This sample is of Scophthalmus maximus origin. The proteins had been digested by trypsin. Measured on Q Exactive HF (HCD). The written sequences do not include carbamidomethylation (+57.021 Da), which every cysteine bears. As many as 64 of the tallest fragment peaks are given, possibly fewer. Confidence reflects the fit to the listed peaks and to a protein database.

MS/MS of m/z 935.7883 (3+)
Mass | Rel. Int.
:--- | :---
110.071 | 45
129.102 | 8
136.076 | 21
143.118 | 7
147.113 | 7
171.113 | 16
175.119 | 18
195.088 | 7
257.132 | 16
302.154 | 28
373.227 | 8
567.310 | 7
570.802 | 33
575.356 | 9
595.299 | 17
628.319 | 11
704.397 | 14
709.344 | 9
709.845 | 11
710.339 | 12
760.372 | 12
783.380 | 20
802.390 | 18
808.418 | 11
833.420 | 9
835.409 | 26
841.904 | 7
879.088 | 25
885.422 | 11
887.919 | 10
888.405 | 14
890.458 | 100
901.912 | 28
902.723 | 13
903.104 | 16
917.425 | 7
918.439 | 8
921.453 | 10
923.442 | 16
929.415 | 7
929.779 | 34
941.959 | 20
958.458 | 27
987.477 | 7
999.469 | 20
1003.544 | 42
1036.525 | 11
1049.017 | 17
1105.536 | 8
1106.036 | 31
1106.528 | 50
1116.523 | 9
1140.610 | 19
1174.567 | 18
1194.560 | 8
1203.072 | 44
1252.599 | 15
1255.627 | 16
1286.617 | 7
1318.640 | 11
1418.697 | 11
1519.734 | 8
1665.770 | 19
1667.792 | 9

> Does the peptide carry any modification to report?
No, none.

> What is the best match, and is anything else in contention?
VAMVGHNVDLSYTYDHLGEETSVLR
Confidence in the match: 99%

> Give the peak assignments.
y1 (175.119) | y5 (575.356) | y6 (704.397) | y7 (833.420) | y8 (890.458) | y9 (1003.544) | y10 (1140.610) | y10²⁺ (570.802) | y11 (1255.627) | y11²⁺ (628.319) | y12 (1418.697) | y12²⁺ (709.845) | y13 (1519.734) | y13²⁺ (760.372) | y14²⁺ (841.904) | y15²⁺ (885.422) | y16²⁺ (941.959) | y17²⁺ (999.469) | y18²⁺ (1049.017) | y19²⁺ (1106.036) | y20²⁺ (1174.567) | y21²⁺ (1203.072) | y22²⁺ (1252.599) | y22³⁺ (835.409) | y23³⁺ (879.088) | b2 (171.113) | b3 (302.154) | b6 (595.299) | b7 (709.344) | b8 (808.418) | b9 (923.442) | b10 (1036.525) | b12 (1286.617) | b15 (1665.770) | b16²⁺ (901.912) | b17²⁺ (958.458) | y21-NH3²⁺ (1194.560) | b11-H2O (1105.536) | b11-NH3 (1106.528) | a2 (143.118) | a6 (567.310) | parent-H2O³⁺ (929.779) | internal GH (195.088) | imm(H) (110.071) | imm(Y) (136.076)